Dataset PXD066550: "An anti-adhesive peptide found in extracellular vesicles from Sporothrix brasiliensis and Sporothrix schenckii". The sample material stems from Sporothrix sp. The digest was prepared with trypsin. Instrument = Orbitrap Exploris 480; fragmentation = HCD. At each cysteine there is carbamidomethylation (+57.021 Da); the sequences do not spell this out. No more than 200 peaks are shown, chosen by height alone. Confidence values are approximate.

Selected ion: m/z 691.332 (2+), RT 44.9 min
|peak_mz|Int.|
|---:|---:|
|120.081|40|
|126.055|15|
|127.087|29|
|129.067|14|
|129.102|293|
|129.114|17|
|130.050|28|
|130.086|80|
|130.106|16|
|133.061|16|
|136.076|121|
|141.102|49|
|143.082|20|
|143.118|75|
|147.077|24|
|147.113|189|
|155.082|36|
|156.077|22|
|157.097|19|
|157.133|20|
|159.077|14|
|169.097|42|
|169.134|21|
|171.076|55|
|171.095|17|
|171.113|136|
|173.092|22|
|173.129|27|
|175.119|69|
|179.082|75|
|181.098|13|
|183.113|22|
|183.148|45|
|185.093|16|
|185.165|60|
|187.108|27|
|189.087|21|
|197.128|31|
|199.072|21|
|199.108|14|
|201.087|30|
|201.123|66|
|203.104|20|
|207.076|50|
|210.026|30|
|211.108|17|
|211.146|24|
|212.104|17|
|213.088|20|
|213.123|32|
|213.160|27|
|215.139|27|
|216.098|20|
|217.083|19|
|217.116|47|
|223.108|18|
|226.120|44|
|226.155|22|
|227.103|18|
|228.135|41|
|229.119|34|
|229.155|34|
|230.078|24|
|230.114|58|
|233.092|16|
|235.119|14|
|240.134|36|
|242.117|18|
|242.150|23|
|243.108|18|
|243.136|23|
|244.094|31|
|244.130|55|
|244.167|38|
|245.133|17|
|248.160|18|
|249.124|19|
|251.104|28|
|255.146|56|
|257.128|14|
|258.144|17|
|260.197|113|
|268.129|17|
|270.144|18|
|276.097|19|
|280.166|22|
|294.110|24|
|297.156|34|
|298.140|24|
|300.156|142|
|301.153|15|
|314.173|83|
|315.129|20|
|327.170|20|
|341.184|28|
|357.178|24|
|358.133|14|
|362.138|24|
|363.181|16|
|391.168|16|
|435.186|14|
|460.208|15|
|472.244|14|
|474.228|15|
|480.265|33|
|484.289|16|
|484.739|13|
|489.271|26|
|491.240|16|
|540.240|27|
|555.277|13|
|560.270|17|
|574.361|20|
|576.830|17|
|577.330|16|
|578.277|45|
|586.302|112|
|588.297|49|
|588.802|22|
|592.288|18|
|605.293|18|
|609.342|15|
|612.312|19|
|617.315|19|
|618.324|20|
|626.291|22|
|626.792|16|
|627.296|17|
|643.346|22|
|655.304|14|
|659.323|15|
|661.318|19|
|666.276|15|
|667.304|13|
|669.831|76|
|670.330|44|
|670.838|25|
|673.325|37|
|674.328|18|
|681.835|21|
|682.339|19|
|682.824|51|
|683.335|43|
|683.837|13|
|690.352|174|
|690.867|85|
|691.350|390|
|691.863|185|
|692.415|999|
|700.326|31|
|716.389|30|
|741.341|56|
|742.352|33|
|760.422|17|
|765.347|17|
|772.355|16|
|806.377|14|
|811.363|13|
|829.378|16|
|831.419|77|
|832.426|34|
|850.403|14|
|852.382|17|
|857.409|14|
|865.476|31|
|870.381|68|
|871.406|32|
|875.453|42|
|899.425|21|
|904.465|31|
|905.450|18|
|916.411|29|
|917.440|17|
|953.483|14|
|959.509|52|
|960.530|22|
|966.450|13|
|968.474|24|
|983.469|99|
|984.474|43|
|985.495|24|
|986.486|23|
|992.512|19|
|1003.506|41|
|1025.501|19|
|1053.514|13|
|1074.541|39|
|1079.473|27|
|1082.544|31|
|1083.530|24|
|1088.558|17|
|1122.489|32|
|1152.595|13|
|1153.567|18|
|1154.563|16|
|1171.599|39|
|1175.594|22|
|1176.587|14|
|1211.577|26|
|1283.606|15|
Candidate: [+43.0058]-YSEKDVQNDIK
Posterior probability: 0.90
Explained intensity: 20%
Cleavages seen: 9 of 10
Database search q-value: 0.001
Interpreted peaks: y1-H2O at 129.102, y1 at 147.113, y5-H2O^2 at 300.156, immonium Y at 136.076, y2 at 260.197, y1-NH3 at 130.086, y7 at 831.419, a1 at 179.082, y8 at 959.509, precursor-NH3^2 at 682.824, b1 at 207.076, y10^2 at 588.297, y7 13C at 832.426, y8^2 at 480.265, b9 at 1122.489, y6 at 716.389, y4 at 489.271, b2 at 294.110, y10 at 1175.594, y10^2 13C at 588.802, b2-H2O at 276.097, y5 at 617.315, b6 at 765.347, y9 at 1088.558, b5 at 666.276, y10 13C at 1176.587, internal QND at 358.133, y4-NH3 at 472.244